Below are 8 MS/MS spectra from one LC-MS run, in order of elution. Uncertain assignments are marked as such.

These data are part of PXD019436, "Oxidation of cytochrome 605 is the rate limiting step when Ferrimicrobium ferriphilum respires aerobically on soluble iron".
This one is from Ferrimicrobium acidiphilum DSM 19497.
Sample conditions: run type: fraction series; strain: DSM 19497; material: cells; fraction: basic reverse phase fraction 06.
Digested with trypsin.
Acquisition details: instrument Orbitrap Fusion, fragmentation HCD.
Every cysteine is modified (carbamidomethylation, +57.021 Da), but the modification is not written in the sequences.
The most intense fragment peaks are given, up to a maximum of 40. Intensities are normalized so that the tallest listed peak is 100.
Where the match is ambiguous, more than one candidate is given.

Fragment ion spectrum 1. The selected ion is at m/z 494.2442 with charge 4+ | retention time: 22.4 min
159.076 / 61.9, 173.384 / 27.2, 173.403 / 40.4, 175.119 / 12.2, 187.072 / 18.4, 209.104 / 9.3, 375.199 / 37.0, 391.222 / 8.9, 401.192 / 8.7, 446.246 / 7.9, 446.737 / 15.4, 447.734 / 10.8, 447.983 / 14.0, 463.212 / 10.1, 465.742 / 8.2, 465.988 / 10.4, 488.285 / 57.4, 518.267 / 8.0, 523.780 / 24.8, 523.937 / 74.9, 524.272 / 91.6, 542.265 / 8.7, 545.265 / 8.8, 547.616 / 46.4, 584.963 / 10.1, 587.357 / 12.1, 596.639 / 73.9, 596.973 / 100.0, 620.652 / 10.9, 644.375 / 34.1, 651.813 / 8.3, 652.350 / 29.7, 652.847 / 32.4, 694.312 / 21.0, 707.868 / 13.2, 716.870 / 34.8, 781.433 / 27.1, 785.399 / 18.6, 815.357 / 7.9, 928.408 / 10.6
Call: N(+0.98)AFAHESGIHQHGVLAER - 0.95
Bonds covered: 12 of 17
Explained peaks: 596.973 (y(16)^3 isotope) | 524.272 (y(14)^3 isotope) | 523.937 (y(14)^3) | 596.639 (y(16)^3) | 159.076 (a(2)) | 488.285 (y(4)) | 547.616 (y(15)^3) | 375.199 (y(3)) | 716.870 (y(13)^2) | 644.375 (y(6)) | 652.847 (y(12)^2 isotope) | 652.350 (y(12)^2) | 781.433 (y(7)) | 523.780 (y(9)^2) | 694.312 (b(13)^2) | 785.399 (y(14)^2) | 187.072 (b(2)) | 446.737 (y(8)-NH3^2) | 707.868 (y(13)-H2O^2) | 175.119 (y(1)) | 587.357 (y(5)) | 463.212 (b(13)^3) | 209.104 (internal AH) | 391.222 (y(7)^2) | 446.246 (y(8)-H2O^2)

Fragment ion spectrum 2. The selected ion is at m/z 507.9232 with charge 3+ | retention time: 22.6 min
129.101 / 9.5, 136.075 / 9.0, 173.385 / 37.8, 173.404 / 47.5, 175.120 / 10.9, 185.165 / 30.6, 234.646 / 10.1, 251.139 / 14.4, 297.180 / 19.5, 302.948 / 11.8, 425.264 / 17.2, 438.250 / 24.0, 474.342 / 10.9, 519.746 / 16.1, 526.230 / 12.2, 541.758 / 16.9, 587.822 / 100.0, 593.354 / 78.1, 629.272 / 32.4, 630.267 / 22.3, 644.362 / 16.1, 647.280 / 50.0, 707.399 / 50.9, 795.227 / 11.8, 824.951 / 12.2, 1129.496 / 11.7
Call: QQFENPANPAIHR - 0.90
Bonds covered: 5 of 12
Explained peaks: 593.354 (y(5)) | 707.399 (y(6)) | 647.280 (b(5)) | 629.272 (b(5)-H2O) | 438.250 (y(8)^2) | 297.180 (y(5)^2) | 425.264 (y(3)) | 175.120 (y(1))

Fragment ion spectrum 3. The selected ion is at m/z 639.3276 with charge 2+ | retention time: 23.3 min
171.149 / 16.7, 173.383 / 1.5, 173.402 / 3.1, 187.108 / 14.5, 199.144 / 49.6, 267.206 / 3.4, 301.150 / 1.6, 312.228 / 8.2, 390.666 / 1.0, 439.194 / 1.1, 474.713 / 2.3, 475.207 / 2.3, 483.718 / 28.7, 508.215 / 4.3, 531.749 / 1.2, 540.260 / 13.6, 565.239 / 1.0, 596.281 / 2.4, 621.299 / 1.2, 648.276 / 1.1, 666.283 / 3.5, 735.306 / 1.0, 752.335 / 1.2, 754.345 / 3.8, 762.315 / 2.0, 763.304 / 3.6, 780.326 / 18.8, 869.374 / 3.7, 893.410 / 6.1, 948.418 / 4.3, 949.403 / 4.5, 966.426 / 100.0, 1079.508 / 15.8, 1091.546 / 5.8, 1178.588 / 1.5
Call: VVIPDSAHGTNPA - 0.99
Bonds covered: 8 of 12
Explained peaks: 966.426 (y(10)) | 199.144 (b(2)) | 483.718 (y(10)^2) | 171.149 (a(2)) | 1079.508 (y(11)) | 187.108 (y(2)) | 540.260 (y(11)^2) | 312.228 (b(3)) | 1091.546 (b(11)) | 949.403 (y(10)-NH3) | 508.215 (internal PDSAH) | 948.418 (y(10)-H2O) | 754.345 (y(8)) | 869.374 (y(9)) | 596.281 (y(6)) | 474.713 (y(10)-H2O^2) | 475.207 (y(10)-NH3^2) | 301.150 (y(3)) | 1178.588 (y(12)) | 531.749 (y(11)-NH3^2) | 565.239 (internal PDSAHG)

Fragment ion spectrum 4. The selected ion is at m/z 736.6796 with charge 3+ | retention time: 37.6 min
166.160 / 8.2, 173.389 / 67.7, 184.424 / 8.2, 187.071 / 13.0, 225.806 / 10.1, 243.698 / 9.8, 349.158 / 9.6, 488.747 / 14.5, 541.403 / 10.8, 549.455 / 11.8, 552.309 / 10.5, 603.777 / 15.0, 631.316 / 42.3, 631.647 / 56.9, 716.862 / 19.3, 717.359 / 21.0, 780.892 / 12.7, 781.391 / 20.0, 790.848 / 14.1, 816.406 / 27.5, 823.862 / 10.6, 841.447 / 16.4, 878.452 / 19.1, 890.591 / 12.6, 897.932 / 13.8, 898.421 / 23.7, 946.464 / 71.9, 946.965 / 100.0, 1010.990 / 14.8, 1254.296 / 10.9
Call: GEEPYAQLIDDVTRDDQSR via the M+1 peak - 0.90
Bonds covered: 8 of 18
Explained peaks: 946.965 (y(16)^2 isotope) | 946.464 (y(16)^2) | 631.647 (y(16)^3 isotope) | 631.316 (y(16)^3) | 816.406 (y(14)^2) | 717.359 (y(12)^2 isotope) | 781.391 (y(13)^2 isotope) | 716.862 (y(12)^2) | 603.777 (y(10)^2) | 1010.990 (y(17)^2) | 488.747 (y(8)^2) | 897.932 (y(15)^2) | 187.071 (b(2)) | 780.892 (y(13)^2)

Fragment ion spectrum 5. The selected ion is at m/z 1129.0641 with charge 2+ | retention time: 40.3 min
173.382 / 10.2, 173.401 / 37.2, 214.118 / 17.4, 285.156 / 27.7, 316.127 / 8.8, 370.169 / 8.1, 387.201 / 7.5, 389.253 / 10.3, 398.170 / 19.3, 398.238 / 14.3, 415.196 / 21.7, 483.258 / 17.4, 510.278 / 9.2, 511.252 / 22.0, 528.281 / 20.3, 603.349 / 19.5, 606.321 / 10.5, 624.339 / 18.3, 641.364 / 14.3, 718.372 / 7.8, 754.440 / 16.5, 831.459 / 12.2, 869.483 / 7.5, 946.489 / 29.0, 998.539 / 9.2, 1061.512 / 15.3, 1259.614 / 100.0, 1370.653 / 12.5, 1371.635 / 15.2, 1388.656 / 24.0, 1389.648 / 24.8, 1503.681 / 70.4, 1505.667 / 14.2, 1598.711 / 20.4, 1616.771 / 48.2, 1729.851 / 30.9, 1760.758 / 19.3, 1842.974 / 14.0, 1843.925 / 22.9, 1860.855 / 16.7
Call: SGGNVLLLDEPTN(+0.98)DLDVDTLR - 0.99
Bonds covered: 13 of 20
Explained peaks: 1259.614 (y(11)) | 1503.681 (y(13)) | 1616.771 (y(14)) | 1729.851 (y(15)) | 946.489 (y(8)) | 1389.648 (y(12) isotope) | 1388.656 (y(12)) | 511.252 (b(6)-NH3) | 415.196 (b(5)) | 528.281 (b(6)) | 603.349 (y(5)) | 398.170 (b(5)-NH3) | 624.339 (b(7)-NH3) | 214.118 (internal NV) | 754.440 (b(8)) | 1061.512 (y(9)) | 1371.635 (y(12)-NH3) | 641.364 (b(7)) | 1370.653 (y(12)-H2O) | 831.459 (y(7)) | 389.253 (y(3)) | 316.127 (b(4)) | 718.372 (y(6)) | 869.483 (b(9)) | 387.201 (a(5))

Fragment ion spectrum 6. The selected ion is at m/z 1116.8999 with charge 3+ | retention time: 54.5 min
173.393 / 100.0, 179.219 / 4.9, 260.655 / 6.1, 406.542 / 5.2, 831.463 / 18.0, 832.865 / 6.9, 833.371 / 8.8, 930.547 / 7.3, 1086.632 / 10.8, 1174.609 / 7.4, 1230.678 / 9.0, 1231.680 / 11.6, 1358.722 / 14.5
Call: GPYGAFTWTEEDGGPVLLVGAGSGVVPLMAMIR via the M+1 peak - 0.60
Explained peaks: 831.463 (y(7)) | 1358.722 (y(14)) | 1231.680 (y(12) isotope) | 1086.632 (y(10)) | 1230.678 (y(12))

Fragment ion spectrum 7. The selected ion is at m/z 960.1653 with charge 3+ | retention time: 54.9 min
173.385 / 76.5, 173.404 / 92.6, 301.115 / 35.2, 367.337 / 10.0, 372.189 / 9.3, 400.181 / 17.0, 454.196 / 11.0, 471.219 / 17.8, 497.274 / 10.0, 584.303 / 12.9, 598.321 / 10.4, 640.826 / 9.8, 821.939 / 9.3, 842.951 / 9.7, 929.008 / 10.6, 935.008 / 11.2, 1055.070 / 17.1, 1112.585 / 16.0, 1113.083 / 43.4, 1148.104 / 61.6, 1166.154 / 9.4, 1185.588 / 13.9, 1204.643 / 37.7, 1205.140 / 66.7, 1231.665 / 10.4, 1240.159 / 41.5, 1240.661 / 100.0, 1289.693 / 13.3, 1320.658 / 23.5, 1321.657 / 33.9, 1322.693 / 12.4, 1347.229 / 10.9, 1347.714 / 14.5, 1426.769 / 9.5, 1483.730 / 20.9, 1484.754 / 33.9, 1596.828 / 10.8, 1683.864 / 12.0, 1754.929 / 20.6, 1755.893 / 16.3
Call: ANDVAIADQLLASIGQISDIFW(+31.99)ETKK - 0.35
Explained peaks: 1240.661 (y(22)^2 isotope) | 1205.140 (y(21)^2 isotope) | 1148.104 (y(20)^2) | 1240.159 (y(22)^2) | 1204.643 (y(21)^2) | 301.115 (b(3)) | 1483.730 (y(12)) | 1754.929 (y(15)) | 471.219 (b(5)) | 1055.070 (y(18)^2) | 400.181 (b(4)) | 1112.585 (y(19)^2) | 1185.588 (y(9)) | 1289.693 (y(23)^2) | 584.303 (b(6)) | 1683.864 (y(14)) | 454.196 (b(5)-NH3) | 1347.229 (y(24)^2) | 1596.828 (y(13)) | 1231.665 (y(22)-NH3^2) | 640.826 (y(10)-H2O^2) | 372.189 (a(4))

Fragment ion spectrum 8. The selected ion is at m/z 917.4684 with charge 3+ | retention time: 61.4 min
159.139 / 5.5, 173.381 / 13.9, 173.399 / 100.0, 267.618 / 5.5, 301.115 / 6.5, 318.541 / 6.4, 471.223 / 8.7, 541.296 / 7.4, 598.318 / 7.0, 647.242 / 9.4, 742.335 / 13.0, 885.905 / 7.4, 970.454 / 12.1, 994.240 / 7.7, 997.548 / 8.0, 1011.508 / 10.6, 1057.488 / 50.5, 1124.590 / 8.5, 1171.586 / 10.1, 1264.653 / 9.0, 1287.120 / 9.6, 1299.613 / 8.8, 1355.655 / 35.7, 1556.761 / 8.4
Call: ANDVAIADQLLASIGQISDIFW(+31.99)ETK - 0.35
Explained peaks: 1057.488 (y(8)) | 1355.655 (y(11)) | 742.335 (y(5)) | 970.454 (y(7)) | 1011.508 (b(10)) | 1264.653 (b(13)-H2O) | 471.223 (b(5)) | 1124.590 (b(11)) | 301.115 (b(3))